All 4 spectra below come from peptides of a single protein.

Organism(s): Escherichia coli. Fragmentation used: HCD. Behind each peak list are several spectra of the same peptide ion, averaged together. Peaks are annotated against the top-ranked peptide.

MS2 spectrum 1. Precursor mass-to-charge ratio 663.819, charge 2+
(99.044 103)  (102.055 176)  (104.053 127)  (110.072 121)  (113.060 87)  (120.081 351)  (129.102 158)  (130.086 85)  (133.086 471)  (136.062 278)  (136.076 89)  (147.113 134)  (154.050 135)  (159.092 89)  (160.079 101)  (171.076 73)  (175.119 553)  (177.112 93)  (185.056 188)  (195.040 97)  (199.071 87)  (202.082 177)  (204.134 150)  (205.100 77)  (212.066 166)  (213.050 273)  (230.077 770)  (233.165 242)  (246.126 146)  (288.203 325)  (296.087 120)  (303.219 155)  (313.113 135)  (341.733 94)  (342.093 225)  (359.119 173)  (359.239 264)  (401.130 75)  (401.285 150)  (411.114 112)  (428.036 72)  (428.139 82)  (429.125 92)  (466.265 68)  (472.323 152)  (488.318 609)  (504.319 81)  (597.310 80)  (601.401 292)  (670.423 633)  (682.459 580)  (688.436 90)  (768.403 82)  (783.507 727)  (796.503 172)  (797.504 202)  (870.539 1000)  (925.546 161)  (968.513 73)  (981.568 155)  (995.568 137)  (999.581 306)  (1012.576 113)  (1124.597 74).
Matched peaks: immonium E = 102.06, y1 = 175.12, a2 = 202.08, b2-H2O = 212.07, b2-NH3 = 213.05, b2 = 230.08, y2 = 288.20, b3-NH3 = 342.09, b3 = 359.12, y3 = 401.29, b4-H2O = 428.14, b4-NH3 = 429.13, y4 = 488.32, y5 = 601.40, y6-H3PO4 = 670.42, y6 = 768.40, y7-H3PO4 = 783.51, y8-H3PO4 = 870.54, y8 = 968.51, y9-H3PO4 = 999.58
Peptide call: DNESLS[Phospho]LSILR
Confidence: secure

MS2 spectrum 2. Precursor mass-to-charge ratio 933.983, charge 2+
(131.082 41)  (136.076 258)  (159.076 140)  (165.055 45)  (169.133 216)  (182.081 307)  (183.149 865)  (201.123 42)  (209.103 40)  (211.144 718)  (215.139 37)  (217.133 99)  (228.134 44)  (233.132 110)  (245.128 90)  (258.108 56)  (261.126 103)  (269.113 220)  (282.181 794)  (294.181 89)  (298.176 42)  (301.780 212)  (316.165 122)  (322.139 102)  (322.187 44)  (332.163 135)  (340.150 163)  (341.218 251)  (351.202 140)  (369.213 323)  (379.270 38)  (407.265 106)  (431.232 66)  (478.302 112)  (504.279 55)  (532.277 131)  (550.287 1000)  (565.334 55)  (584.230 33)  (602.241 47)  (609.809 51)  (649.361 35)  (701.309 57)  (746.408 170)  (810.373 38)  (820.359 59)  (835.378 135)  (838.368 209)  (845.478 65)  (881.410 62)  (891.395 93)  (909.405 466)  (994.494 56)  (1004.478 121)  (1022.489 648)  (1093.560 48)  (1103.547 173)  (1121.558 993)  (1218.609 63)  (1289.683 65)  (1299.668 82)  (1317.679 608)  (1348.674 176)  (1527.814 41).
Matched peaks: internal AS-CO = 131.08, immonium Y = 136.08, internal AS = 159.08, y1 = 182.08, internal PI-CO = 183.15, internal HA = 209.10, internal PI = 211.14, internal QE = 258.11, y2 = 269.11, internal PIA = 282.18, internal PVP = 294.18, y3-H2O = 322.14, internal HAI = 322.19, y3 = 340.15, internal PIAS = 369.21, internal PVPI = 407.27, internal PVPIA = 478.30, y5-H2O = 532.28, y5 = 550.29, internal PVPIAS = 565.33, b5-H2O = 584.23, b5 = 602.24, b11 2+ = 609.81, y6 = 649.36, b6 = 701.31, y7 = 746.41, a7 = 810.37, b7-H2O = 820.36, b7 = 838.37, y8 = 845.48, a8 = 881.41, b8-H2O = 891.40, b8 = 909.41, a9 = 994.49, b9-H2O = 1004.48, b9 = 1022.49, a10 = 1093.56, b10-H2O = 1103.55, b10 = 1121.56, b11 = 1218.61, a12 = 1289.68, b12-H2O = 1299.67, b12 = 1317.68, b14 = 1527.81
Peptide call: ENTQEVHAIVPVPIASY
Confidence: secure

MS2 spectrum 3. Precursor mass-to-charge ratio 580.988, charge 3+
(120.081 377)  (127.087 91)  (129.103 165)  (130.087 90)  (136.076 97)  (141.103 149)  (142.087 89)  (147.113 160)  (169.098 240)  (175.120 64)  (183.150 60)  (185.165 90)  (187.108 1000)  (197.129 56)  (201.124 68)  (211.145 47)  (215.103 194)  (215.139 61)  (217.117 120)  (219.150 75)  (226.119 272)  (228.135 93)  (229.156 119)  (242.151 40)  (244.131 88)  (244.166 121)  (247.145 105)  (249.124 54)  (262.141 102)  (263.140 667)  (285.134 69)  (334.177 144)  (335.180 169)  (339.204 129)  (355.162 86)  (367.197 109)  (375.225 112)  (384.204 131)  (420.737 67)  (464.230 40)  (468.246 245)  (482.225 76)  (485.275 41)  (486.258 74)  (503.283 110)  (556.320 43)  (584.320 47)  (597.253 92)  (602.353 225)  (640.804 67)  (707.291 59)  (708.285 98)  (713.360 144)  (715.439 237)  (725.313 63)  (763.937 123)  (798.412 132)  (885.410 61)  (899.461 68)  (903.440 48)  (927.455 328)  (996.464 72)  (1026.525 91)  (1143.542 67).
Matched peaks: y1-H2O = 129.10, y1-NH3 = 130.09, y1 = 147.11, a2 = 187.11, b2 = 215.10, y2-H2O = 244.13, y2 = 262.14, y3 = 375.23, b8 2+ = 464.23, y4-H2O = 485.28, y4-NH3 = 486.26, y4 = 503.28, y5 = 602.35, y6 = 715.44, y13 2+ = 763.94, b7 = 798.41, a8 = 899.46, b8 = 927.46, b9 = 1026.53
Peptide call: DVLREGQEVIVQIDK
Confidence: secure

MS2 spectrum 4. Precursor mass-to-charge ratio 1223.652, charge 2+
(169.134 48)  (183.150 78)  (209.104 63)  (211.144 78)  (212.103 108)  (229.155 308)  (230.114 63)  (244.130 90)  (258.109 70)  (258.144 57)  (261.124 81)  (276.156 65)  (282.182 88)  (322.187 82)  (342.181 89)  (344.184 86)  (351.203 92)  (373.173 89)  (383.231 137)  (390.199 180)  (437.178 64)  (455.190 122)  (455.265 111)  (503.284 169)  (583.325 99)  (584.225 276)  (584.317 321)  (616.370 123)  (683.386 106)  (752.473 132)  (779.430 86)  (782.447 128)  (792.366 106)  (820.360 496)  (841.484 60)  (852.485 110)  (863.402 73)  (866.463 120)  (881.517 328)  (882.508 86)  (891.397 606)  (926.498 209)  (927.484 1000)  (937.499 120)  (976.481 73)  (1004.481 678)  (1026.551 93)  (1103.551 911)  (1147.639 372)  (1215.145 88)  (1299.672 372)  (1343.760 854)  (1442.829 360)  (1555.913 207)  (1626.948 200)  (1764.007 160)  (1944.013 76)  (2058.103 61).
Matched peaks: internal PI-CO = 183.15, internal HA = 209.10, internal PI = 211.14, internal TQ-H2O = 212.10, internal TQ = 230.11, internal QE = 258.11, y2-H2O = 258.14, y2 = 276.16, internal PIA = 282.18, internal HAI = 322.19, y3-NH3 = 373.17, y3 = 390.20, b4-H2O = 437.18, b4 = 455.19, y4 = 503.28, y5 = 616.37, y6 = 779.43, a7 = 792.37, b7 = 820.36, a8 = 863.40, y7 = 866.46, y16 2+ = 882.51, b8 = 891.40, y8 = 937.50, a9 = 976.48, b9 = 1004.48, b10 = 1103.55, y10 = 1147.64, precursor-NH3 2+ = 1215.15, b12 = 1299.67, y12 = 1343.76, y13 = 1442.83, y14 = 1555.91, y15 = 1626.95, y16 = 1764.01, b18 = 1944.01
Peptide call: E[Glu->pyro-Glu]NTQEVHAIVPVPIASYLLNEK
Confidence: secure

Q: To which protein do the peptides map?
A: Ribonuclease E (rne, P21513).

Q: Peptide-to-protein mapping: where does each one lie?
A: DVLREGQEVIVQIDK (92-106), DNESLSLSILR (415-425), ENTQEVHAIVPVPIASY (434-450), ENTQEVHAIVPVPIASYLLNEK (434-455).

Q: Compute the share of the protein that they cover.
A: 5% (48 of 1061 residues).